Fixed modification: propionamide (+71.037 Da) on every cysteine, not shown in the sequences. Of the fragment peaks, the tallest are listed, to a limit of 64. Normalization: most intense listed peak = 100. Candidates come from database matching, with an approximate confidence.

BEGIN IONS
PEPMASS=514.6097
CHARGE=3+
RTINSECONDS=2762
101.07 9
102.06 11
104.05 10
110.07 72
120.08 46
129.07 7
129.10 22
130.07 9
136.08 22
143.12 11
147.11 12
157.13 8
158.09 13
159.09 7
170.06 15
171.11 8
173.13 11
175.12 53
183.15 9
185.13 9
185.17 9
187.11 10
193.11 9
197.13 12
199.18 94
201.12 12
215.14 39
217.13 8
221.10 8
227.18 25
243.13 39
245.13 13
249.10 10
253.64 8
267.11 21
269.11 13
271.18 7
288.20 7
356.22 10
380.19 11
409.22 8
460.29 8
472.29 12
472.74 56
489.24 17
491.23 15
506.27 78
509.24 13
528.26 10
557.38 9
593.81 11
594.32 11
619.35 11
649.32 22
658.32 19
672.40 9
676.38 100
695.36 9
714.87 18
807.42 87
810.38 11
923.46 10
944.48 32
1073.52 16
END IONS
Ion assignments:
y(1) +R	175.12
y(3) +FS	409.22
y(4) +P	506.27
y(4)++	253.64
y(5) +L	619.35
y(6) +G	676.38
y(7) +M	807.42
y(8) +H	944.48
y(8)++	472.74
y(9) +E	1073.52
y(10)++ +L	593.81
y(11)++ +E	658.32
y(12)++ +L	714.87
b(2) +IL	227.18
b(3) +E	356.22
b(8)	923.46
y(1)-NH3	158.09
y(4)-NH3	489.24
y(9)-H2O++	528.26
y(11)-H2O++	649.32
a(2)	199.18
GL-CO internal	143.12
GL internal	171.11
LE-CO internal	215.14
PF-CO internal	217.13
LE internal	243.13
PF internal	245.13
EH-H2O internal	249.10
EH internal	267.11
HM internal	269.11
LEH internal	380.19
ELEH internal	509.24
immonium E	102.06
immonium M	104.05
immonium H	110.07
immonium F	120.08
Proposed sequence: ILELEHMGLPFSR 99%
PTMs: none; Formula: C70H112N18O19S; Mass error: +0.1 ppm; Intensity explained: 77%; Backbone bonds with an ion: 11 of 12; Peptide ends: one end was not made by the enzyme; Residues whose order the peaks leave open: F11-S12

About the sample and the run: The protease used was trypsin. Instrument for these spectra: Q Exactive.